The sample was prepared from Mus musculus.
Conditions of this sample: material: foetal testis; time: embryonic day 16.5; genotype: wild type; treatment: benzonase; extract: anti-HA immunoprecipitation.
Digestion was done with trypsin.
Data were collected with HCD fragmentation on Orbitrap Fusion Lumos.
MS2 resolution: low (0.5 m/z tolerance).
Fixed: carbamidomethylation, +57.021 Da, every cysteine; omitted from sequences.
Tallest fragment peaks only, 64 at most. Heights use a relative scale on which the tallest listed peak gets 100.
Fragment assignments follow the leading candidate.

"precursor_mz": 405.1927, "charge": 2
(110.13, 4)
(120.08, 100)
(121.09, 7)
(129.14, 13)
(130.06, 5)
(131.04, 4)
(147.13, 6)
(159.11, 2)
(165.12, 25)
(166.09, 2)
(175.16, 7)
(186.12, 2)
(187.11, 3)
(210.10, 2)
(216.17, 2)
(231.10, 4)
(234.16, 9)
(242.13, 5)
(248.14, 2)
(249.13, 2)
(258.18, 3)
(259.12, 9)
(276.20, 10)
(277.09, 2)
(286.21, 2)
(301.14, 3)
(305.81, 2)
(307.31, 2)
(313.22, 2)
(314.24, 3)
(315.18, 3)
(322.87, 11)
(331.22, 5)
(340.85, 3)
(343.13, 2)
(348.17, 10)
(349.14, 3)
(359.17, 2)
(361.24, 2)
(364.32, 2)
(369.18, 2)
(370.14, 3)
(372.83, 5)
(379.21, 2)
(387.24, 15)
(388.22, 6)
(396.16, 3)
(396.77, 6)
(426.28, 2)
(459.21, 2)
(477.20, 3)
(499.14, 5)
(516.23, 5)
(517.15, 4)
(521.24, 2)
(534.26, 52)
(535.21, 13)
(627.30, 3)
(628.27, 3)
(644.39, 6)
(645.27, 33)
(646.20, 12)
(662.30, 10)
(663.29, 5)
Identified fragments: [(129.14, "y1-H2O"), (147.13, "y1"), (216.17, "y2-H2O"), (234.16, "y2"), (248.14, "a2"), (258.18, "b2-H2O"), (259.12, "b2-NH3"), (276.20, "b2"), (315.18, "b3-H2O"), (322.87, "y6-H2O++"), (331.22, "y3-NH3"), (348.17, "y3"), (459.21, "y4-H2O"), (477.20, "y4"), (516.23, "y5-H2O"), (534.26, "y5"), (535.21, "y5 13C"), (644.39, "y6-H2O"), (645.27, "b6-H2O or y6-NH3"), (662.30, "y6"), (663.29, "b6")]
Top hit: FQGENSK
Probability correct: 99%
Calculated monoisotopic mass: 808.3715 Da
Explained intensity: 43%
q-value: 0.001
From protein: Coiled-coil domain-containing protein 124 (Ccdc124, Q9D8X2)
Residues: 5-11
Species: Mus musculus
Observed mass: 808.371 Da